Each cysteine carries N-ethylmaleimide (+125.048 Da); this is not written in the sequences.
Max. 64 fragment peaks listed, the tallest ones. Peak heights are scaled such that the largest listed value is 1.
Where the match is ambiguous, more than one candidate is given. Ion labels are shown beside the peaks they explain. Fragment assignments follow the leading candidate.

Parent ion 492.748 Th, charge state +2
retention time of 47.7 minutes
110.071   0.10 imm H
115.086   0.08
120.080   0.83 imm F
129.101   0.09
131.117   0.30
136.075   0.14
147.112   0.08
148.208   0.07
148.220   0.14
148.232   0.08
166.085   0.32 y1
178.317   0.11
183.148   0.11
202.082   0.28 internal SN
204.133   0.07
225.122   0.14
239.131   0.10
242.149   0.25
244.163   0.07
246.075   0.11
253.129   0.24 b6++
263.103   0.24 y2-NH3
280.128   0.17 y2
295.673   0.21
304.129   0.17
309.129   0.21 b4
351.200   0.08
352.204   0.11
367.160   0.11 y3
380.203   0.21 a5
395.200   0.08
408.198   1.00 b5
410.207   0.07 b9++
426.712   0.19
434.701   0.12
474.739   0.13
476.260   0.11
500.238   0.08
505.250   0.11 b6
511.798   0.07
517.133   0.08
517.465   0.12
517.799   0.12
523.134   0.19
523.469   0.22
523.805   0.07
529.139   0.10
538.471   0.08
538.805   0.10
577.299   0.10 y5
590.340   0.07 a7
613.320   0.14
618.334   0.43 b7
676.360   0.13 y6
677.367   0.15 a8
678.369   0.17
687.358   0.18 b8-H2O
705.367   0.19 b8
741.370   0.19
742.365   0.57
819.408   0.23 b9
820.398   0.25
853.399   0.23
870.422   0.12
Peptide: GGHGVPISNF, 99%
Molecular formula: C44H65N13O13 | Monoisotopic mass: 983.4825 Da | Share of listed intensity explained: 47% | Cleavages seen: 6 of 9 | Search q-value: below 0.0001 | Neutral mass: 983.481 Da | Stretches of unproven order: G1-G4

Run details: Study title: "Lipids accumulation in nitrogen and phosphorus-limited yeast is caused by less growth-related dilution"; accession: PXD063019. Species listed for the study: Yarrowia lipolytica and Rhodotorula toruloides. Peptides were generated by digestion with trypsin. Which fragmentation method? HCD.